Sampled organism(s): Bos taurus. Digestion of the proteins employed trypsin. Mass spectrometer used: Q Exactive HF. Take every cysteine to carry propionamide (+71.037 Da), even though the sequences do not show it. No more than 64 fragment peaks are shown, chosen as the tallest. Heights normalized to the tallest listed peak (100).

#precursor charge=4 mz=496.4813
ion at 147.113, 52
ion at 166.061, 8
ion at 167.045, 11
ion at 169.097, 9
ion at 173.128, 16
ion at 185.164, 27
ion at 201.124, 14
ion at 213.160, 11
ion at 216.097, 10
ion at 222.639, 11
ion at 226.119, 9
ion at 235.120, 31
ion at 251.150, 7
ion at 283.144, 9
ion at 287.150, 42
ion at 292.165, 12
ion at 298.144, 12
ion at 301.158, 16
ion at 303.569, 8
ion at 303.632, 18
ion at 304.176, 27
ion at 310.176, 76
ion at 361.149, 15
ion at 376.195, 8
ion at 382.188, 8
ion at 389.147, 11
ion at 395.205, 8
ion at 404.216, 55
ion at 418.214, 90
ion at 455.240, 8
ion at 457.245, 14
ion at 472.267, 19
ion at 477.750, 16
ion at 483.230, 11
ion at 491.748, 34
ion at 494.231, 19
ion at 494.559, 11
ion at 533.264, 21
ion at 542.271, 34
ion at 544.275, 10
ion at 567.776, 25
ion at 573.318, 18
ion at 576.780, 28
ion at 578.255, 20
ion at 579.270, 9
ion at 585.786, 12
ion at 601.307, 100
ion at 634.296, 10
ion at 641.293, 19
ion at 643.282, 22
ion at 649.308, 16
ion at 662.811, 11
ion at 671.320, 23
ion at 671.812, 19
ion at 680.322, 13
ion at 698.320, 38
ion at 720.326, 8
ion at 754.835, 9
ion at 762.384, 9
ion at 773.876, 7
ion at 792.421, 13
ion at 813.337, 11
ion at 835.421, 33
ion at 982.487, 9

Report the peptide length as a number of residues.
17 amino acid residues.

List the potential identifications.
FRPAEPHFTSDGN[-17.0265]SFYK
Confidence in the match: 90%

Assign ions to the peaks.
147.11 y1, 169.10 PA internal, 235.12 PH internal, 287.15 b2-NH3, 292.17 y2-H2O, 301.16 b5^2, 304.18 b2, 310.18 y2, 382.19 PHF internal, 389.15 GN[-17.0265]SF internal, 418.21 b7^2, 455.24 b4-NH3, 457.25 y3, 472.27 b4, 483.23 b8-NH3^2, 491.75 b8^2, 533.26 b9-H2O^2, 542.27 b9^2, 544.28 y4, 573.32 a5, 576.78 b10-H2O^2, 585.79 b10^2, 601.31 b5, 634.30 b11-H2O^2, 641.29 y5, 643.28 y11^2, 662.81 b12-H2O^2, 671.81 b12^2, 698.32 y6, 720.33 b13^2, 754.84 b14-H2O^2, 813.34 y7, 835.42 b7, 982.49 b8

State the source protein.
Dipeptidyl peptidase 4 (DPP4, P81425), residues 356 to 372.

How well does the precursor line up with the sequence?
The m/z calculates to 496.4812, so the error is +0.1 ppm.

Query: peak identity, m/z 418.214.
m/z 418.214: b7^2, the first 7 residues (FRPAEPH), charge 2+.